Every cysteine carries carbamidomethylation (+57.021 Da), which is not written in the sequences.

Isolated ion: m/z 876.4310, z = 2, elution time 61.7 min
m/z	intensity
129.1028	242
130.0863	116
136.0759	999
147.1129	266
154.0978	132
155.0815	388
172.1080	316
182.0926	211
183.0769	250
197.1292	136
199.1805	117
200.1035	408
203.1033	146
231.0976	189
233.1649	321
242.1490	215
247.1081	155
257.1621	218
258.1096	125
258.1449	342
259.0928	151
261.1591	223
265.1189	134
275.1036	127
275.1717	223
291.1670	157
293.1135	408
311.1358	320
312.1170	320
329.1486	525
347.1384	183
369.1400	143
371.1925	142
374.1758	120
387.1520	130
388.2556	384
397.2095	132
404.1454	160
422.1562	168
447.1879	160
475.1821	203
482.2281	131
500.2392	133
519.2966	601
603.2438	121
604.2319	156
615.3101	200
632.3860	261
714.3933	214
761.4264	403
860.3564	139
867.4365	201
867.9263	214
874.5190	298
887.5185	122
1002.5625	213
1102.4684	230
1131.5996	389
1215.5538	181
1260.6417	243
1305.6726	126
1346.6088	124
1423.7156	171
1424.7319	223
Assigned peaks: y1 (147.1129) | y2 (275.1717) | y3 (388.2556) | y4 (519.2966) | y5 (632.3860) | y6 (761.4264) | y7 (874.5190) | y8 (1002.5625) | y9 (1131.5996) | y10 (1260.6417) | y11 (1423.7156) | b2 (200.1035) | b3 (329.1486) | y1-H2O (129.1028) | y1-NH3 (130.0863) | y2-H2O (257.1621) | y2-NH3 (258.1449) | b2-H2O (182.0926) | b2-NH3 (183.0769) | b3-H2O (311.1358) | b3-NH3 (312.1170) | b4-NH3 (475.1821) | b5-H2O (603.2438) | b5-NH3 (604.2319) | b7-H2O (860.3564) | b9-H2O (1102.4684) | b10-H2O (1215.5538) | b11-H2O (1346.6088) | a2 (172.1080) | p-H2O++ (867.4365) | p-NH3++ (867.9263) | int EE-CO (231.0976) | int QI (242.1490) | int EQ (258.1096) | int EE (259.0928) | int EY-CO (265.1189) | int EY-H2O (275.1036) | int EY (293.1135) | int EEQ-H2O (369.1400) | int EQI (371.1925) | int EIM (374.1758) | int EEQ (387.1520) | int EYE-H2O (404.1454) | int EYE (422.1562) | int EEQI (500.2392) | immonium Y (136.0759)
First choice: QAEYEEQIEIMLQK (secure)
Modifications: none | Molecular formula: C76H122N18O27S | Intensity explained: 78% | Bond coverage: 12 of 13 | Neutral mass: 1750.847 Da

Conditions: Enzymatic digestion was performed using trypsin. Acquired with HCD fragmentation.